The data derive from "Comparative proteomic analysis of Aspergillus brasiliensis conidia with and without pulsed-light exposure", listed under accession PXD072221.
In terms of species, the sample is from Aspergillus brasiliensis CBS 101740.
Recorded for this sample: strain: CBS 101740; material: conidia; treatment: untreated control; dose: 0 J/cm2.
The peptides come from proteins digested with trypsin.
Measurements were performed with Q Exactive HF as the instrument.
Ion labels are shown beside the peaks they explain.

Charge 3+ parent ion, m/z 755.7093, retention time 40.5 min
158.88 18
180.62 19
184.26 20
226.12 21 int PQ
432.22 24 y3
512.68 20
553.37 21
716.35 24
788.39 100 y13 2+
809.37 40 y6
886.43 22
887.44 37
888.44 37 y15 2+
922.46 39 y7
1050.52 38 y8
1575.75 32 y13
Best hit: TPQYTVPANDKQITFEEQR (strong, 90%)
Modifications: none; Monoisotopic mass: 2264.1073 Da; Error: -0.6 ppm; Intensity explained: 65%; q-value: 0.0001; Protein: FAD/NAD(P)-binding domain-containing protein (ASPBRDRAFT_136090, A0A1L9U6X5); Location: 207-225; Species: Aspergillus brasiliensis; Order taken from the database: T1-Y4, T5-V6, P7-K11, T14-E16, E17-R19